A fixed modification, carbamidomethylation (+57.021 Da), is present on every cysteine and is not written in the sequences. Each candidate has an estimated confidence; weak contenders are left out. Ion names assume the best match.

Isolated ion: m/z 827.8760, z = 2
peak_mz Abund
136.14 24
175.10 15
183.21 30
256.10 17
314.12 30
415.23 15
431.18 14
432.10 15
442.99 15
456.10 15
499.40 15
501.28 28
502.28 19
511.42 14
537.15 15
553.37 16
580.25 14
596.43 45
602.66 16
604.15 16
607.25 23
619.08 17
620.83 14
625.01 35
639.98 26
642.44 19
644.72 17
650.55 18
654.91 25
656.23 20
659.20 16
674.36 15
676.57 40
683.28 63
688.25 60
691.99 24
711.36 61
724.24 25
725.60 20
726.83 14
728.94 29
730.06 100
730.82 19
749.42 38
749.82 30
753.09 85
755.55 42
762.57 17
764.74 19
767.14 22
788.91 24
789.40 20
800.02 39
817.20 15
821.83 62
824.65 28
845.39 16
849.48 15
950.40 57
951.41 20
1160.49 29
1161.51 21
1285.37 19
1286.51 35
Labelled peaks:
950.40  y9
314.12  b3-18
845.39  b8-18 or y8-18
1160.49  y11 or b11-18
136.14  immonium Y
951.41  y9 iso1
Proposed peptide: EDSYPISAADETTQK
Posterior probability: 60%
Neutral mass: 1653.737 Da

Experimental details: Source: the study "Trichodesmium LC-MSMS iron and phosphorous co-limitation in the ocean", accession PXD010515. Organism(s): Trichodesmium erythraeum IMS101. Recorded for this sample: strain: IMS101. The proteins had been digested by trypsin. Acquired on Orbitrap Fusion. Fragments were measured at unit resolution, so match them within 0.5 m/z.